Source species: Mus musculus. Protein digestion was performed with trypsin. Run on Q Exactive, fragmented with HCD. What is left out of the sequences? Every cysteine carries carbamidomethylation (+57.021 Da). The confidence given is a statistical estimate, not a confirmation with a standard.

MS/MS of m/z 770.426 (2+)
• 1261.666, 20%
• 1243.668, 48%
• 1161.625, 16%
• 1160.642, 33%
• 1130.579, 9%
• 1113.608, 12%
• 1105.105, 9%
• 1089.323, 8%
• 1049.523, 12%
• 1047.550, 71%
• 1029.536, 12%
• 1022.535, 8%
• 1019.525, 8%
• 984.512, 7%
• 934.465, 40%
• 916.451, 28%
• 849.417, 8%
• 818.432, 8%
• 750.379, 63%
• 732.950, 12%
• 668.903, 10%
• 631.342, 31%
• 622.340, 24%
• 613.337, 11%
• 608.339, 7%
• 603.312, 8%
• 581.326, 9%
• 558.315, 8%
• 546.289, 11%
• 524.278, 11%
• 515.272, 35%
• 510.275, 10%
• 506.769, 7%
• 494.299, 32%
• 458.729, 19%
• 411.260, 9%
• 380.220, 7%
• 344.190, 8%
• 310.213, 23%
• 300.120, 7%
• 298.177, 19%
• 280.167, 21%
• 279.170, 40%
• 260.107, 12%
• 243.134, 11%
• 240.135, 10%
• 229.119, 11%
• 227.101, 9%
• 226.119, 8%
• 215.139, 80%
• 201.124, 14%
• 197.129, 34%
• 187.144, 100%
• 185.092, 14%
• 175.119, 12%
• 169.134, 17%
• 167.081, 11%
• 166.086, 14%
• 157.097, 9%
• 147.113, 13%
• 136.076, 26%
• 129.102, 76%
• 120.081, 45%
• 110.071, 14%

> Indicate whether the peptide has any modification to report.
No, nothing to report.

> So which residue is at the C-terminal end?
F, that is, phenylalanine.

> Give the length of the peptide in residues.
A total of 14 residues.

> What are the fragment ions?
y1 166.086
y2 279.170
y3 380.220
b3 344.190
b5 546.289
b6 603.312
b7 750.379
b9 934.465
b10 1047.550
b10²⁺ 524.278
b11 1160.642
b12 1261.666
b12²⁺ 631.342
b9-H2O 916.451
b9-H2O²⁺ 458.729
b10-H2O 1029.536
b10-H2O²⁺ 515.272
b12-H2O 1243.668
b12-H2O²⁺ 622.340
int. PS-CO 157.097
int. PS-H2O 167.081
int. PS 185.092
int. IT-CO 187.144
int. IT-H2O 197.129
int. SL 201.124
int. IT 215.139
int. PSL-H2O 280.167
int. PSL 298.177
int. PSLI 411.260
F immonium 120.081

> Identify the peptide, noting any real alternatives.
KSQTTGFPSLITIF, firm, 99%

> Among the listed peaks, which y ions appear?
y1, y2 and y3.

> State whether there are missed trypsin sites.
missed=1; after K1.

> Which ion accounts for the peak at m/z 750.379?
m/z 750.379 = b7; the first 7 residues (KSQTTGF), charge 1+.

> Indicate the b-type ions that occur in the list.
b3, b5, b6, b7, b9, b10, b11 and b12.